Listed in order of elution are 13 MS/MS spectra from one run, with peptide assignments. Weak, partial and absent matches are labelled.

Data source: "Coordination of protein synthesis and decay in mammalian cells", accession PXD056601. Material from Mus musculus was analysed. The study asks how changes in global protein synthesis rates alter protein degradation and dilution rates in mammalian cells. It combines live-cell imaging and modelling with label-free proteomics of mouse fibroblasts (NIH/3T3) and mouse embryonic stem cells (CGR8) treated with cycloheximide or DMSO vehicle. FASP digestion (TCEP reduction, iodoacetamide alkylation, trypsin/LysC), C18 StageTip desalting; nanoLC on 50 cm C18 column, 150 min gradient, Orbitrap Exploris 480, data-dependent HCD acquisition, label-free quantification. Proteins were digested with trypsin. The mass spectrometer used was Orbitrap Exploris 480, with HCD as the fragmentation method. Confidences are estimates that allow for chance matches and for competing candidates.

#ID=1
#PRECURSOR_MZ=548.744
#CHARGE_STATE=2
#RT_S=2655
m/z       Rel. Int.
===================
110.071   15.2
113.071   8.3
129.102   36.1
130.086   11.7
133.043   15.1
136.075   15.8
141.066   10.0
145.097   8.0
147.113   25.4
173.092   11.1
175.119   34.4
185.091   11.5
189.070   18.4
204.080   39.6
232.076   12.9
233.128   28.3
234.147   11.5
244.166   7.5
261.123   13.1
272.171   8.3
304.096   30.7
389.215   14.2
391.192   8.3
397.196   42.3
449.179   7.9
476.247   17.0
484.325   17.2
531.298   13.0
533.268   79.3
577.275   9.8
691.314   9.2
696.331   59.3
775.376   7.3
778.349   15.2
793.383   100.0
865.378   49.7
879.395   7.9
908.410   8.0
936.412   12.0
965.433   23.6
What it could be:
* MGDPYGSGGQK	strong, 90%
Calculated mass: 1095.4655 Da; Protein's organism: Mus musculus
Interpreted peaks: y8 = 793.383, y6 = 533.268, y7 = 696.331, y8^2 = 397.196, y1-H2O = 129.102, b3 = 304.096, internal-PY-CO = 233.128, y1 = 147.113, y10 = 965.433, b2 = 189.070, y5 = 476.247, imm(Y) = 136.075, y4 = 389.215, internal-PY = 261.123, y1-NH3 = 130.086, y9 = 908.410, y8-H2O = 775.376

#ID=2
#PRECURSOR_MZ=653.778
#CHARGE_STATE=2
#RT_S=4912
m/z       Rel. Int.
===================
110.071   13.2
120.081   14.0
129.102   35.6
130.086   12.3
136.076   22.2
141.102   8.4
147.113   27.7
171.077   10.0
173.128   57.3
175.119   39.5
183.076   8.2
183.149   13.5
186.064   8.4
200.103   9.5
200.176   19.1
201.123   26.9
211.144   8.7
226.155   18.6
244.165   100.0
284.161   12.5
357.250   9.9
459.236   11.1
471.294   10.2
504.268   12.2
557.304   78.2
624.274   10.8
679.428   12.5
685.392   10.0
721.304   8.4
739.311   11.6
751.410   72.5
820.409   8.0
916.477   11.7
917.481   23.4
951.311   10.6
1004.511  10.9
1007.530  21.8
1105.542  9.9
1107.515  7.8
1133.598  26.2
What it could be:
* GEGPEVDVNLPK, carrying an iron(III) ion in place of three protons (+52.911 Da) at an undetermined site	weak, 40%
Interpreted peaks: y2 = 244.165, y1-H2O = 129.102, y1 = 147.113, y2-H2O = 226.155, y1-NH3 = 130.086, y4 = 471.294, y6 = 685.392, y3 = 357.250

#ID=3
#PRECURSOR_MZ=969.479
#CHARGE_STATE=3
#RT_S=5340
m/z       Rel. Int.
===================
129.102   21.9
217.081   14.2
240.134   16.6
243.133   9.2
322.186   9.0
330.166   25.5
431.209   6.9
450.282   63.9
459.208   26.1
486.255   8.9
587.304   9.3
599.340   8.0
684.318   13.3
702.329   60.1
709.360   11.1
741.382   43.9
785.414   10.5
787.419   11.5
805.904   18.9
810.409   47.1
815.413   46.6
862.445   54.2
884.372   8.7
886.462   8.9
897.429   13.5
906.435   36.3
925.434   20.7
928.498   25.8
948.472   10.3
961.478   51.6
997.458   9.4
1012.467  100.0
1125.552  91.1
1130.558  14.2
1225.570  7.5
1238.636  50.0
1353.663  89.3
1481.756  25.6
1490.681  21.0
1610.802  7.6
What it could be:
* DLKEILTLKEVFQIASNDHDAAINR + an iron(III) ion in place of three protons (+52.911 Da) (site open)	very weak, 30%
Interpreted peaks: b14^2 = 862.445, b13^2 = 805.904, b4 = 486.255, b5 = 599.340, b13 = 1610.802

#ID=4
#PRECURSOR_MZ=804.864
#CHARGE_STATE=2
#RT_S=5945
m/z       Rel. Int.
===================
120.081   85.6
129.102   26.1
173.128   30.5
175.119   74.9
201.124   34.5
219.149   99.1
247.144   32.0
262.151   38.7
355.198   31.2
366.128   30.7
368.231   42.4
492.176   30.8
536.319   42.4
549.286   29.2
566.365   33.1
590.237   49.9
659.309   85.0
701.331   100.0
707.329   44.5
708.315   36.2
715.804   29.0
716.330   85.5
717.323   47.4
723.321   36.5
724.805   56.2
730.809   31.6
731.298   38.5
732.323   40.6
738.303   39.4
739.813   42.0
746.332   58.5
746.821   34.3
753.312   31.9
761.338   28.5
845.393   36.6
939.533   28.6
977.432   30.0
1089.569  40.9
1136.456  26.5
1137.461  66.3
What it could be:
* SLTAVC[Carbamidomethyl]MWPGQDSR isolated at M+1	weak, 55%
Interpreted peaks: y6 = 659.309, y1 = 175.119, y9 M+1 = 1137.461, y2 = 262.151, y7 = 845.393, b2 = 201.124, b4-H2O = 355.198, a2 = 173.128, y9 = 1136.456

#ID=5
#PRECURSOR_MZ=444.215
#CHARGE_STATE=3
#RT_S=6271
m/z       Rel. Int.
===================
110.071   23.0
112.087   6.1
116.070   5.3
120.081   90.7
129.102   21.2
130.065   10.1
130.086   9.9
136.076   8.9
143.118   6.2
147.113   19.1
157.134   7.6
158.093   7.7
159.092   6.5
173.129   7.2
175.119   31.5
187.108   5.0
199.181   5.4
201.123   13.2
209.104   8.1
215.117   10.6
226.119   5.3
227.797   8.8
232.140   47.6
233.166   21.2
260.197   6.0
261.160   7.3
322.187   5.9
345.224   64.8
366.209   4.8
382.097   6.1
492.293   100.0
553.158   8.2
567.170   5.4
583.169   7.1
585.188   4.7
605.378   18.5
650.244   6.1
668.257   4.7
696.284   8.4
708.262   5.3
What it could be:
* DNQSGSLLFIGR plus an aluminium ion in place of three protons (+23.958 Da), site not determined	strong, 90%
Protein's organism: Mus musculus
Interpreted peaks: y4 = 492.293, imm(F) = 120.081, y3 = 345.224, y2 = 232.140, y1 = 175.119, internal-LF-CO = 233.166, y5 = 605.378, internal-SL = 201.123, y1-NH3 = 158.093, internal-LF = 261.160, internal-SL-CO = 173.129, b3 = 382.097, imm(R-NH3) = 112.087

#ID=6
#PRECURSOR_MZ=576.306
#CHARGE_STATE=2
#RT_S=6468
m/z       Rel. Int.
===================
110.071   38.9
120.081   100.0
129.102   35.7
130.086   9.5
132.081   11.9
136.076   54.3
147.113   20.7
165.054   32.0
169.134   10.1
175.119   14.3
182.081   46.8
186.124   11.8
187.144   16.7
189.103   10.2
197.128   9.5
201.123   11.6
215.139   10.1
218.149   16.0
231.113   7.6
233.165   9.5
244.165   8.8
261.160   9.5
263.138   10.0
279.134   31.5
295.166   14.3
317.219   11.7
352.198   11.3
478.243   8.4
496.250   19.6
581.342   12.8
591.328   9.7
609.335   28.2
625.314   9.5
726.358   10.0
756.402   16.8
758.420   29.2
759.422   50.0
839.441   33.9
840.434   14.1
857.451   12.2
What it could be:
* LTHSGIFTLY	very strong, 99%
Calculated mass: 1150.6023 Da; Protein's organism: Mus musculus
Interpreted peaks: imm(F) = 120.081, imm(Y) = 136.076, y1 = 182.081, imm(H) = 110.071, b8-H2O = 839.441, b6 = 609.335, b5 = 496.250, b7 = 756.402, a2 = 187.144, y2 = 295.166, a6 = 581.342, b8 = 857.451, b3 = 352.198, b2 = 215.139, b6-H2O = 591.328, internal-IF = 261.160, internal-IF-CO = 233.165, b2-H2O = 197.128, b5-H2O = 478.243

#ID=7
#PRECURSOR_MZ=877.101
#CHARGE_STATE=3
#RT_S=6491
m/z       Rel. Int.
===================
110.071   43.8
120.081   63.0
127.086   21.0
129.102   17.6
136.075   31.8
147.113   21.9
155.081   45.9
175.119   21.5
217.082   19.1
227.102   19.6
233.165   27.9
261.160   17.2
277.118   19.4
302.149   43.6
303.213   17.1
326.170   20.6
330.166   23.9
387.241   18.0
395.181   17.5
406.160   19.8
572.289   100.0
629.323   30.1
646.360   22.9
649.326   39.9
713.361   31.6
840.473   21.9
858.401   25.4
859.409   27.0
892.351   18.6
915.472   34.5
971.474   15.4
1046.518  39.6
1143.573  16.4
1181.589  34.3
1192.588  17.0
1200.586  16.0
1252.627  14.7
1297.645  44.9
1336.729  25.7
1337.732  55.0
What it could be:
* TDILDTEIFEAQAPIEAHSEDKR isolated at M+1	strong, 90%
Calculated mass: 2627.2715 Da; Protein's organism: Mus musculus
Interpreted peaks: imm(F) = 120.081, imm(H) = 110.071, y10 = 1181.589, b3 = 330.166, y1 = 175.119, b2 = 217.082, y2 = 303.213, y11 = 1252.627

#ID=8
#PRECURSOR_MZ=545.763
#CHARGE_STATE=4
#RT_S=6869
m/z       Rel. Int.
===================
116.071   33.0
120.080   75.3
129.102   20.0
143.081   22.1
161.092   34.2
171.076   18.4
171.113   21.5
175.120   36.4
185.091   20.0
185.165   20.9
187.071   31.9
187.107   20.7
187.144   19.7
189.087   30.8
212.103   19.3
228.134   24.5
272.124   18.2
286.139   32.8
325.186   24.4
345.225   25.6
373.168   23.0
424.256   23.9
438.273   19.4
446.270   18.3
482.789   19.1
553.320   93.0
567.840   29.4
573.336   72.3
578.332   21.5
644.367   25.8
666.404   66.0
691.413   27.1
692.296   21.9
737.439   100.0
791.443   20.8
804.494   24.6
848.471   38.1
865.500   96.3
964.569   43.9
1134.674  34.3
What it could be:
* PGGLLLGDEAPNFEANTTIGR and a calcium ion in place of two protons (+37.947 Da), position not fixed by the fragments	weak, 40%
Interpreted peaks: imm(F) = 120.080, y1 = 175.120, y3 = 345.225, b4 = 325.186, b5 = 438.273, b3 = 212.103, y4 = 446.270

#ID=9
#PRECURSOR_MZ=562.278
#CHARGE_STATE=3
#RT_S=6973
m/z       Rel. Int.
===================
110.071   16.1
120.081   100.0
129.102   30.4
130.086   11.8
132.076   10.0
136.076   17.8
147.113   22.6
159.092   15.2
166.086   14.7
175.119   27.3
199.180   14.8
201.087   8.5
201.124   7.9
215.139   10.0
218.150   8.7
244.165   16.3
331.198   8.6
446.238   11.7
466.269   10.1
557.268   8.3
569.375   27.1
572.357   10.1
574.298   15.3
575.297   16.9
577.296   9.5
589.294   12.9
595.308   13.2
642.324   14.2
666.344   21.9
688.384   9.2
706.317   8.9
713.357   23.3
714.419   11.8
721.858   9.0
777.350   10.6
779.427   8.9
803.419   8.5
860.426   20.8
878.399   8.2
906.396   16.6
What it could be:
* NQEQLAAELAEFTAK plus a sodium ion in place of a proton (+21.982 Da), site not determined	strong, 90%
Protein's organism: Mus musculus
Interpreted peaks: imm(F) = 120.081, y1-H2O = 129.102, y13-NH3^2 = 713.357, y1 = 147.113, y6 = 666.344, b8 = 906.396, y5 = 595.308, y1-NH3 = 130.086, b7 = 777.350, y4 = 466.269, y5-H2O = 577.296, y13^2 = 721.858, b6 = 706.317, y7 = 779.427, y2 = 218.150, internal-AE = 201.087, a8 = 878.399, y2-NH3 = 201.124

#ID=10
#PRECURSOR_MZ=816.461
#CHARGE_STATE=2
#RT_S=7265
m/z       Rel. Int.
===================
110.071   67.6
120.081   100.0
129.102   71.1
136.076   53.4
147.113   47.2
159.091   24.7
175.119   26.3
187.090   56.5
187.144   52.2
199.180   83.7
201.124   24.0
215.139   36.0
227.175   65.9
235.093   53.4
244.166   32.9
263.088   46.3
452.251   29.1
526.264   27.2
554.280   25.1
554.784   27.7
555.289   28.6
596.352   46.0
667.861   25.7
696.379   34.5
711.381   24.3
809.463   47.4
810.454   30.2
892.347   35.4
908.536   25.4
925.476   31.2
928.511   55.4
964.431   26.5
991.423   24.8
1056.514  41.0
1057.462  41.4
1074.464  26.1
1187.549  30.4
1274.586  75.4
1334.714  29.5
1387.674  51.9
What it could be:
* IIAPSNQVIMLTFGK	very strong, 99%
Calculated mass: 1630.9116 Da; Protein's organism: Mus musculus
Interpreted peaks: imm(F) = 120.081, a2 = 199.180, y1-H2O = 129.102, b2 = 227.175, y7 = 809.463, y1 = 147.113, y6 = 696.379, y12 = 1334.714, y4 = 452.251, internal-PSNQV = 526.264, y12^2 = 667.861, y8 = 908.536

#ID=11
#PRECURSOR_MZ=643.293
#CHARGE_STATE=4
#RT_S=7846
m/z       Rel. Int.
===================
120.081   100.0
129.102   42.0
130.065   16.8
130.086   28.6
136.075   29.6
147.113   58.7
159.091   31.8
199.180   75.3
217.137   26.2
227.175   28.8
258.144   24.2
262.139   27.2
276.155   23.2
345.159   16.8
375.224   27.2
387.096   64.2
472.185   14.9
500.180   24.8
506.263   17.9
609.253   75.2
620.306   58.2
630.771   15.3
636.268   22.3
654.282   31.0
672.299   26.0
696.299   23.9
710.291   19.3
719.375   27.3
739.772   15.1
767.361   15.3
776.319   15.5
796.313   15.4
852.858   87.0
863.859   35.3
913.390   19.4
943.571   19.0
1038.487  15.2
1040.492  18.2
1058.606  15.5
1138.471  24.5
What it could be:
* ILQSSSEVGYDAMLGDFVNMVEK plus a calcium ion in place of two protons (+37.947 Da), site not determined	weak, 40%
Interpreted peaks: imm(F) = 120.081, a2 = 199.180, y1 = 147.113, y5 = 620.306, y1-H2O = 129.102, y15^2 = 863.859, imm(Y) = 136.075, b2 = 227.175, y1-NH3 = 130.086, y6 = 719.375, y3 = 375.224, y2-H2O = 258.144, y2 = 276.155, y16^2 = 913.390, y4 = 506.263, internal-VNM = 345.159, y9 = 1038.487

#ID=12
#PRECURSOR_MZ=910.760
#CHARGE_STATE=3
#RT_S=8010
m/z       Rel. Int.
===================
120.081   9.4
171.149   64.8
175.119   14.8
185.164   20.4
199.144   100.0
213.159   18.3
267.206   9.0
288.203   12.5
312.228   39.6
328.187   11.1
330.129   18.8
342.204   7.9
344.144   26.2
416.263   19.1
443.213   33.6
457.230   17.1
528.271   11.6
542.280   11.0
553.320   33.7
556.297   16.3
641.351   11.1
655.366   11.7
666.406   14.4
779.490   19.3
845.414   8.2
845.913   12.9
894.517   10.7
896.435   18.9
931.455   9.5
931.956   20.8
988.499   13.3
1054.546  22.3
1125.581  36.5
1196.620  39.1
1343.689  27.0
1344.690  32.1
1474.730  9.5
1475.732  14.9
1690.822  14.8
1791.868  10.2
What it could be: no reliable match

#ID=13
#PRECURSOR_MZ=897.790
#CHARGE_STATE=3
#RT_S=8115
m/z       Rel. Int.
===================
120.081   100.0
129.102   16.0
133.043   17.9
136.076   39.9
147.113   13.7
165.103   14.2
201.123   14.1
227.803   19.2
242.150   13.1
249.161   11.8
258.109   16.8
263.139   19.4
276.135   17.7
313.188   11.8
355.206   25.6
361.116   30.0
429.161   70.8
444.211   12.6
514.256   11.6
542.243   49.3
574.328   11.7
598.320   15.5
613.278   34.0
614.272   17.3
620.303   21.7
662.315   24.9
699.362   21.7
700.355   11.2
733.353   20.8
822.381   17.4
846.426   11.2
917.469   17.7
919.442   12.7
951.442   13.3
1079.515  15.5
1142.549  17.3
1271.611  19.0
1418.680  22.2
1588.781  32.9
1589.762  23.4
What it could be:
* QALLGEIVDISC[Carbamidomethyl]AQLQDFDWQLK isolated at M+1	weak, 60%
Interpreted peaks: imm(F) = 120.081, imm(C(cam)) = 133.043, y1-H2O = 129.102, y8 = 1079.515, y1 = 147.113, y7 = 951.442, b3 = 313.188, y4 = 574.328